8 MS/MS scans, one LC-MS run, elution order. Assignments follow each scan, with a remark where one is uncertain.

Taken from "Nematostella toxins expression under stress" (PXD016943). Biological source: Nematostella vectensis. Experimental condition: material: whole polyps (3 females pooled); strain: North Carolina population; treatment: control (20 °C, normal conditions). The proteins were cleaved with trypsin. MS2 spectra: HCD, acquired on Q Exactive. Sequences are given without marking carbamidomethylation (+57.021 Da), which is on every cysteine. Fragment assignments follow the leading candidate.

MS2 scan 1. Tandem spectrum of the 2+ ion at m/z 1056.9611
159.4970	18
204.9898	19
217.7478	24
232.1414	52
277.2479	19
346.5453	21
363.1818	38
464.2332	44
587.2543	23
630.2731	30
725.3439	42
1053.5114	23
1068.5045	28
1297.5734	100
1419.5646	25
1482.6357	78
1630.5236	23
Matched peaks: y2+ at 232.1414; y3+ at 363.1818; y4+ at 464.2332; b7+ at 630.2731; y7+ at 725.3439; y10+ at 1068.5045; y13+ at 1297.5734; y15+ at 1482.6357
Best match: LDDTGGAGQGGDTNQGGFTMGR picked at isotope +1
Match confidence: highly likely, 90%
Modified residues: none
Calculated monoisotopic mass: 2110.8974 Da
Protein's organism: Nematostella vectensis
Residues whose order the peaks leave open: L1-A7, G8-Q9, G10-D12, T13-Q15, G16-F18, G21-R22

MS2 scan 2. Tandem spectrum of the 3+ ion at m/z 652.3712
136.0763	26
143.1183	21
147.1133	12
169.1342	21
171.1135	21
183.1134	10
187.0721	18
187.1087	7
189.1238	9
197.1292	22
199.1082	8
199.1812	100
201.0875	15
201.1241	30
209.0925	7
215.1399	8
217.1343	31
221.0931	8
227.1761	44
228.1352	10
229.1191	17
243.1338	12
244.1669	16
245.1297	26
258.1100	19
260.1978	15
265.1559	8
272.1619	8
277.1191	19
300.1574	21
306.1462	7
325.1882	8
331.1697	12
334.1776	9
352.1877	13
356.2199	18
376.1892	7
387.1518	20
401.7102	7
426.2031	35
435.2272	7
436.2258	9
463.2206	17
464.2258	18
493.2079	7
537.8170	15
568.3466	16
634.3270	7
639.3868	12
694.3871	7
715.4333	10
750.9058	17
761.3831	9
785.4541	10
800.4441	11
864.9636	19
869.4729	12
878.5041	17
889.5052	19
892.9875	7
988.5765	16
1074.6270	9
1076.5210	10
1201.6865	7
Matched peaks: y1+ at 147.1133; a2+ at 199.1812; b2+ at 227.1761; y2+ at 260.1978; b3+ at 356.2199; y14++ at 750.9058; y15++ at 800.4441; y16++ at 864.9636; y8+ at 889.5052; y9+ at 988.5765; y11+ at 1201.6865
Best match: LIEVNGQNVVGLKDSEIK
Match confidence: highly likely, 90%
Modified residues: none
Calculated monoisotopic mass: 1954.0735 Da
Precursor mass error: +9.3 ppm
Protein's organism: Nematostella vectensis
Peptide ends: one end was not made by the enzyme
Residues whose order the peaks leave open: N5-Q7, N8-V9, G11-E16

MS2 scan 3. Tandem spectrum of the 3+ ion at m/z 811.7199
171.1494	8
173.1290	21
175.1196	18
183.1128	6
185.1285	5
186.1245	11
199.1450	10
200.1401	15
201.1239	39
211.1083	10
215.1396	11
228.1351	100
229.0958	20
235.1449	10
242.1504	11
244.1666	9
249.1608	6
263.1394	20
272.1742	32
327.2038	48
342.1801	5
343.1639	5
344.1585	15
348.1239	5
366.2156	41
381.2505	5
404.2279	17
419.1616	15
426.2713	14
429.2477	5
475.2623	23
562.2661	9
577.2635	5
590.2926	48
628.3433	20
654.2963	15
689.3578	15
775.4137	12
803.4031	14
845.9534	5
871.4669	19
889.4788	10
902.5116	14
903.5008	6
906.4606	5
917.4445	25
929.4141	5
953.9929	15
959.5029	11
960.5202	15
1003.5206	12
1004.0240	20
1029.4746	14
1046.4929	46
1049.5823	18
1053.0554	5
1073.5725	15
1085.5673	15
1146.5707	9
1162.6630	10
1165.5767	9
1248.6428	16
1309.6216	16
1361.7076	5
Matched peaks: y1+ at 175.1196; internal LNN at 342.1801; internal NVE at 343.1639; b4+ at 344.1585; y3+ at 404.2279; y4+ at 475.2623; y5+ at 590.2926; y6+ at 689.3578; y7+ at 803.4031; y8+ at 917.4445; b9-H2O+ at 929.4141; y9-NH3+ at 1029.4746; y9+ at 1046.4929
Best match: ATNGIEEMTLNNVENNVDATQR
Match confidence: highly likely, 90%
Modified residues: none
Calculated monoisotopic mass: 2432.1238 Da
Precursor mass error: +5.8 ppm
Protein's organism: Nematostella vectensis
Peptide ends: one end was not made by the enzyme
Residues whose order the peaks leave open: A1-G4, I5-V13, T20-Q21

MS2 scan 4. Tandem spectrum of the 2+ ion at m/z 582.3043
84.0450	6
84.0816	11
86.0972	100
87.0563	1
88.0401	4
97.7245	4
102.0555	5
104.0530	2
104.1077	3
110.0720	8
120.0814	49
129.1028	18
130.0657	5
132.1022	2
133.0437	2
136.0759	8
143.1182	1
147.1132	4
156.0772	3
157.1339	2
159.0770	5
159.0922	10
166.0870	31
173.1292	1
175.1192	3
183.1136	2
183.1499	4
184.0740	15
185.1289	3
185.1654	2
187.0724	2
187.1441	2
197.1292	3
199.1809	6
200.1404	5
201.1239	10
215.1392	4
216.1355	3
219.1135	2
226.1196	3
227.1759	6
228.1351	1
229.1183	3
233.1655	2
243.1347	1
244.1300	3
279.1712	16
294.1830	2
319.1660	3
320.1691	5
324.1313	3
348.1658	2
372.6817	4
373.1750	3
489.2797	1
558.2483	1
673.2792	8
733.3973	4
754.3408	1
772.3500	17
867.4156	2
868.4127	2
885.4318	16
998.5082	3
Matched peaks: immonium E-H2O at 84.0450; immonium K-NH3 at 84.0816; immonium L/I at 86.0972; a1+ at 88.0401; immonium E at 102.0555; immonium F at 120.0814; internal EG-CO at 159.0770; y1+ at 166.0870; internal EG at 187.0724; internal LL-CO at 199.1809; a2+ at 216.1355; b2-H2O+ at 226.1196; internal LL at 227.1759; b2+ at 244.1300; y2+ at 279.1712; b3+ at 373.1750; b5+ at 558.2483; b6+ at 673.2792; b7-H2O+ at 754.3408; b7+ at 772.3500; b8-H2O+ at 867.4156; b8-NH3+ at 868.4127; b8+ at 885.4318; b9+ at 998.5082
Best match: DKEGQDVLLF
Match confidence: almost certain, 99%
Modified residues: none
Calculated monoisotopic mass: 1162.5870 Da
Precursor mass error: +6.0 ppm
Protein's organism: Nematostella vectensis
Peptide ends: one end was not made by the enzyme
Residues whose order the peaks leave open: D1-K2, G4-Q5

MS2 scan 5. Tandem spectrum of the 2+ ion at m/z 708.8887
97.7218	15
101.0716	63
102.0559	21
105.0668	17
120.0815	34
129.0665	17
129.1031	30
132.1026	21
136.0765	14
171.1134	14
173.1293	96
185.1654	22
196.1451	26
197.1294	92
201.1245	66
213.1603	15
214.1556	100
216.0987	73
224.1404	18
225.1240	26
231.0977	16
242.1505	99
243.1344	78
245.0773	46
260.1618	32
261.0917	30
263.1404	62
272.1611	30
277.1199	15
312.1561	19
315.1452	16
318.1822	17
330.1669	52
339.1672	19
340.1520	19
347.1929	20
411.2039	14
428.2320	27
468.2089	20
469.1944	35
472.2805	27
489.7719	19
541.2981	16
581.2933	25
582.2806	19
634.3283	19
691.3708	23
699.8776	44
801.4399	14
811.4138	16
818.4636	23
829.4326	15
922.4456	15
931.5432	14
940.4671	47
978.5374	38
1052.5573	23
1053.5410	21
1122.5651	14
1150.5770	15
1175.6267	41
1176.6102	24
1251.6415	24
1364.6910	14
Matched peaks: a1+ at 101.0716; immonium E at 102.0559; y1+ at 132.1026; internal LS-CO at 173.1293; internal LS at 201.1245; a2+ at 214.1556; internal SQ at 216.0987; b2-H2O+ at 224.1404; b2-NH3+ at 225.1240; internal TE at 231.0977; b2+ at 242.1505; y2-NH3+ at 243.1344; internal DE at 245.0773; y2+ at 260.1618; y3-NH3+ at 330.1669; b3-H2O+ at 339.1672; b3-NH3+ at 340.1520; y3+ at 347.1929; b4-H2O+ at 468.2089; b4-NH3+ at 469.1944; internal ELKT at 472.2805; b5-H2O+ at 581.2933; b5-NH3+ at 582.2806; b11-H2O++ at 634.3283; prec-H2O++ at 699.8776; y7-NH3+ at 801.4399; b7-NH3+ at 811.4138; y7+ at 818.4636; y8+ at 931.5432; b8-NH3+ at 940.4671; b9-H2O+ at 1052.5573; b9-NH3+ at 1053.5410; y10+ at 1175.6267
Best match: QLDELKTELSQL
Match confidence: almost certain, 99%
Modified residues: none
Calculated monoisotopic mass: 1415.7508 Da
Precursor mass error: +8.5 ppm
Protein's organism: Nematostella vectensis
Peptide ends: one end was not made by the enzyme
Residues whose order the peaks leave open: Q1-L2, D3-E4, K6-L9

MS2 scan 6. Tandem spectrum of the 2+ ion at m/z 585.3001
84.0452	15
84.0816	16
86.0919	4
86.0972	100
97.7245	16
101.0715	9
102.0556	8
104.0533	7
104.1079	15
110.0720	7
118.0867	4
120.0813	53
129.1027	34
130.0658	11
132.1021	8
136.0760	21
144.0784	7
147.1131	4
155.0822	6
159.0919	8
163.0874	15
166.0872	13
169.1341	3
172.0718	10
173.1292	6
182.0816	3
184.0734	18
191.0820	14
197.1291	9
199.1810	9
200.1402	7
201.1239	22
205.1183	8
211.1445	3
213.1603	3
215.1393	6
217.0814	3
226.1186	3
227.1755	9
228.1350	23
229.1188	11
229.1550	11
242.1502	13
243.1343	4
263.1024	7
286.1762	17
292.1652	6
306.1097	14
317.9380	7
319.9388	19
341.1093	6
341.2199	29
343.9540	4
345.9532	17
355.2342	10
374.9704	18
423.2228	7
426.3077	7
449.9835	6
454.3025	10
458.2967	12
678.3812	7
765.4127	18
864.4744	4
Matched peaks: immonium K-NH3 at 84.0816; immonium L/I at 86.0972; immonium F at 120.0813; y1-H2O+ at 129.1027; immonium Y at 136.0760; y1+ at 147.1131; a1+ at 163.0874; b1+ at 191.0820; b2+ at 306.1097; y4+ at 458.2967; y6+ at 678.3812; y7+ at 765.4127; y8+ at 864.4744
Best match: [Carbamyl]-FDVSGYPTLK
Match confidence: more likely than not, 70%

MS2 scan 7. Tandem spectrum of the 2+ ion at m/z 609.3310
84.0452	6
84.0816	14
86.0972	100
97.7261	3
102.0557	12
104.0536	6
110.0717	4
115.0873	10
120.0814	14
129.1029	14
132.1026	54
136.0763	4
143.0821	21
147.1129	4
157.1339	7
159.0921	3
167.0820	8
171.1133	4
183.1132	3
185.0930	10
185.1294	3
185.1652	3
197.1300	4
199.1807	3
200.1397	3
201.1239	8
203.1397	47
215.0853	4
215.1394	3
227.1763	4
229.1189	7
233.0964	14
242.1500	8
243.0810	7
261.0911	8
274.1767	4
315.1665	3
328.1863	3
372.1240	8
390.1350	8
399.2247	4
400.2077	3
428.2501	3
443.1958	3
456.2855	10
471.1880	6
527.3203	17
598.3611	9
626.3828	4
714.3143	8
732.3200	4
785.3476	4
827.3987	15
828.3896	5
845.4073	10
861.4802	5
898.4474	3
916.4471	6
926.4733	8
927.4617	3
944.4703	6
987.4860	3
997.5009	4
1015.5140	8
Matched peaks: no ion series assigned
Best match: none found

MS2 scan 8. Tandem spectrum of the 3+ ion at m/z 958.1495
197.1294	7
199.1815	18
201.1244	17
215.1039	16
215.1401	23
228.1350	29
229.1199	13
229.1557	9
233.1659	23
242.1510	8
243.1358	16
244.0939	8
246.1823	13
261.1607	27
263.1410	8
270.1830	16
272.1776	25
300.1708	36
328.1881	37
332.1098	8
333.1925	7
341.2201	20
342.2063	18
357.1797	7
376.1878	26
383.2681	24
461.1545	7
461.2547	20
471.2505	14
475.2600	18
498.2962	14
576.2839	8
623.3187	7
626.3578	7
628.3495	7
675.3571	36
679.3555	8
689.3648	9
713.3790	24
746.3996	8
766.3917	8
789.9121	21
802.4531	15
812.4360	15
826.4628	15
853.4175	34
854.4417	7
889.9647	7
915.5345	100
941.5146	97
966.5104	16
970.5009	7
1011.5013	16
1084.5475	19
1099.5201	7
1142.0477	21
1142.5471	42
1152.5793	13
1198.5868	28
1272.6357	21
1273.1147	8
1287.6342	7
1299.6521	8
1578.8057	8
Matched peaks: b2+ at 215.1039; y2-NH3+ at 229.1557; y2+ at 246.1823; b3+ at 328.1881; b4+ at 475.2600; y13++ at 789.9121; y19++ at 1142.0477; y19++ 13C at 1142.5471; y20++ at 1198.5868; y13+ at 1578.8057
Best match: VDIFLDFENAQPTETEREVYEVVK picked at isotope +2
Match confidence: highly likely, 90%
Modified residues: none
Calculated monoisotopic mass: 2869.4022 Da
Protein's organism: Nematostella vectensis
Residues whose order the peaks leave open: V1-D2, D6-Q11, P12-V22, V23-K24